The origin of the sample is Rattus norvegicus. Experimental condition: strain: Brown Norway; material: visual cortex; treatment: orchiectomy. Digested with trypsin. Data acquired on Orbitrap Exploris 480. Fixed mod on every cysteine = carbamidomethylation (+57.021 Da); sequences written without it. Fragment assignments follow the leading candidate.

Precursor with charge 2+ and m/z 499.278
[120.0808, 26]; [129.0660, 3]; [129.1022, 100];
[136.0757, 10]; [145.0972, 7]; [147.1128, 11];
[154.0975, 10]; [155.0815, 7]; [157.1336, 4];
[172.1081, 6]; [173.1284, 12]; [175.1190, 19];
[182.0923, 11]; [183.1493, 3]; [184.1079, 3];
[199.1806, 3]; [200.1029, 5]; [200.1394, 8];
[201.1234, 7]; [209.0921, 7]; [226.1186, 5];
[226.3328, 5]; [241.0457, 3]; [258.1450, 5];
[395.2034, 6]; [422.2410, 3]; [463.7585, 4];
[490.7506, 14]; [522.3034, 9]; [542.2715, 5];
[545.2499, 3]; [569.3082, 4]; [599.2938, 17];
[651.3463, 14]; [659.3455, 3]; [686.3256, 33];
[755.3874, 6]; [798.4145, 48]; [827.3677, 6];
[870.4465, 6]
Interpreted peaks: 175.1190 y_1 +R, 522.3034 y_4 +SLF, 651.3463 y_5 +E, 798.4145 y_6 +F, 463.7585 y_7 2+ +K, 200.1394 b_2 +AK, 659.3455 b_6-NH3, 120.0808 imm. F
Shortlist:
* AKFESLFR (prob. 99%)
Backbone bonds with an ion: 5 of 7 | Source protein: Calcipressin-1 (Rcan1, Q6IN33) | Organism: Rattus norvegicus | Order not shown by the fragments: S5-F7